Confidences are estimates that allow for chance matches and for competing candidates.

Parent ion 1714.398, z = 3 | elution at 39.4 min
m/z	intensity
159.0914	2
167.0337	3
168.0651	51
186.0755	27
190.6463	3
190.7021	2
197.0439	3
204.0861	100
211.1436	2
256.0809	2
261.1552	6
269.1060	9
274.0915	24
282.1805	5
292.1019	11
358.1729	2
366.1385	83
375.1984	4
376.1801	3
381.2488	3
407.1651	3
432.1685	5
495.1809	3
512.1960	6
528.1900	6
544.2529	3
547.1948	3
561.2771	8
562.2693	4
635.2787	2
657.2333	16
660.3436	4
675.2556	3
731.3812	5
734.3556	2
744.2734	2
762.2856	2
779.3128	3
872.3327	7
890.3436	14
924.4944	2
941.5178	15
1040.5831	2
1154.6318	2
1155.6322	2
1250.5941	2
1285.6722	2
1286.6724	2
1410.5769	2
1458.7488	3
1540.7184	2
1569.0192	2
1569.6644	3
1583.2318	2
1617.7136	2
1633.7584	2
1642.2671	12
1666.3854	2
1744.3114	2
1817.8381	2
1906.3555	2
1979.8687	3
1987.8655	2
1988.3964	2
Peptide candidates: {"MHYDQSQPPYYN[Glycan:HexNAc4Hex5Fuc1NeuAc1]VTAMNVPIAVWNGGK via the M+1 peak": "90%"}
Modified residues: an N-glycan of composition HexNAc4Hex5Fuc1NeuAc1 on N12; Intensity explained: 88%; Observed mass: 5140.172 Da (M+1 peak); Residues whose order the peaks leave open: M1-H2, P8-Y11, N12-A15, P19-I20, G25-K27
Ion assignments: 204.0861 (HexNAc), 366.1385 (HexHexNAc), 168.0651 (HexNAc-2H2O), 186.0755 (HexNAc-H2O), 274.0915 (NeuAc-H2O), 657.2333 (HexHexNAcNeuAc), 941.5178 (y9), 890.3436 (b7), 1642.2671 (Y1^2+), 292.1019 (NeuAc), 269.1060 (b2), 561.2771 (y5), 872.3327 (b7-H2O), 261.1552 (y3), 512.1960 (HexHexNAcFuc), 528.1900 (Hex2HexNAc), 432.1685 (b3), 282.1805 (internal PIA), 731.3812 (y7), 375.1984 (y4), 660.3436 (y6), 381.2488 (internal VPIA), 547.1948 (b4), 675.2556 (b5), 544.2529 (y5-NH3), 358.1729 (y4-NH3), 1540.7184 (Y0^2+), 1155.6322 (y11 iso1), 762.2856 (b6), 1410.5769 (b11), 211.1436 (internal PI), 1154.6318 (y11), 635.2787 (internal PPYYN), 924.4944 (y9-NH3), 1286.6724 (y12 iso1), 1285.6722 (y12), 744.2734 (b6-H2O), 1040.5831 (y10), 159.0914 (Imm-W)

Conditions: Protease used: trypsin. Precursor fragmentation: HCD.